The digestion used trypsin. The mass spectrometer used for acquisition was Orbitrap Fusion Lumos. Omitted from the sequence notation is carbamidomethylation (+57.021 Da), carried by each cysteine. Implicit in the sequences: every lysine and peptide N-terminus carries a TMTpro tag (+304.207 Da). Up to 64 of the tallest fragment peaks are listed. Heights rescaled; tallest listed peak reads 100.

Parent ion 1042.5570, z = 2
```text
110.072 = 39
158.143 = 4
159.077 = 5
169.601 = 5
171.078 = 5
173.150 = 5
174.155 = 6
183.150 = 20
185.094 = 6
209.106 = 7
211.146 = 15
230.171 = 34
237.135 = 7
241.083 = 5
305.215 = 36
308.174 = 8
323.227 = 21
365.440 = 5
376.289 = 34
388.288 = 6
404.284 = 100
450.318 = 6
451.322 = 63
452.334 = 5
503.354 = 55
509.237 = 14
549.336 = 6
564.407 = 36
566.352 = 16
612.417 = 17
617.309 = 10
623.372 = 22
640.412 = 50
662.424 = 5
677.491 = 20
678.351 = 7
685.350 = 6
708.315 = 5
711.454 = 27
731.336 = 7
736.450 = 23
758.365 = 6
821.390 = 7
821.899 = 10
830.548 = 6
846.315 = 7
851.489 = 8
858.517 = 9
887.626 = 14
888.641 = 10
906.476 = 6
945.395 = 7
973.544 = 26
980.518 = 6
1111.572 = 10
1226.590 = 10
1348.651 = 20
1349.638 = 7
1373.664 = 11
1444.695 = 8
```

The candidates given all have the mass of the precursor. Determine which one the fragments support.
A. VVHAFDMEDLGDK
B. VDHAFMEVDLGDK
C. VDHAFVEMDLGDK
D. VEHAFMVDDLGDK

It's A: VVHAFDMEDLGDK.

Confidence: 99%
Peak identities: 404.284 [b1], 451.322 [y1], 503.354 [b2], 640.412 [b3], 110.072 [Imm-H], 305.215 [whole tag], 376.289 [a1], 711.454 [b4], 973.544 [b6], 736.450 [y4], 623.372 [y3], 1348.651 [b9], 612.417 [a3], 566.352 [y2], 1373.664 [y9], 617.309 [b8++], 1111.572 [y7], 1226.590 [y8], 858.517 [b5], 1444.695 [y10], 851.489 [y5], 308.174 [internal VHA], 209.106 [internal HA], 237.135 [internal VH], 980.518 [y6]